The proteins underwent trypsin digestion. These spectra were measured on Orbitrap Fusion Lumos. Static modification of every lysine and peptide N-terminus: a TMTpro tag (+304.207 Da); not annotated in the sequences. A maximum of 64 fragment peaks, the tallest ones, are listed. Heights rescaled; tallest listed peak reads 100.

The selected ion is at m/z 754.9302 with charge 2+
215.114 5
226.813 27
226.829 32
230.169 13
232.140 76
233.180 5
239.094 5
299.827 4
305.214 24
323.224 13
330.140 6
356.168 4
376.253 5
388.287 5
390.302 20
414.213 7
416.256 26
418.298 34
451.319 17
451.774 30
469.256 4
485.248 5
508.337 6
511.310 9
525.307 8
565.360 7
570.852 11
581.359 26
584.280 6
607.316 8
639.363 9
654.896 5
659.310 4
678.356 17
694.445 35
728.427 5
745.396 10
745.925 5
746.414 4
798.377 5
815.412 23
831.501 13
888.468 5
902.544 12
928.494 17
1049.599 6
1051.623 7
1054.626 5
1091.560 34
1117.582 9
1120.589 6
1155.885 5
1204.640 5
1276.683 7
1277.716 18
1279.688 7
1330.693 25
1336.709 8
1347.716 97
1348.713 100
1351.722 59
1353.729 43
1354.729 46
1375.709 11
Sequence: IYLHAFLDGR (99%)
Modifications: only the fixed ones
Precursor mass error: -0.9 ppm
Intensity explained: 41%
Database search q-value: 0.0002
Observed mass: 1507.846 Da
Explained peaks:
ion	m/z
y2	232.14
y5	607.32
y6	678.36
y7	815.41
y8	928.49
y9	1091.56
b1	418.30
b2	581.36
b3	694.45
b4	831.50
b5	902.54
b5++	451.77
b6	1049.60
b6++	525.31
b8	1277.72
b8++	639.36
y2-NH3	215.11
y3-NH3	330.14
y7-NH3	798.38
a1	390.30
precursor-H2O++	745.93
precursor-NH3++	746.41
internal-HAF	356.17
internal-YLH	414.21
internal-LHAF	469.26
internal-YLHA	485.25
intact tag	305.21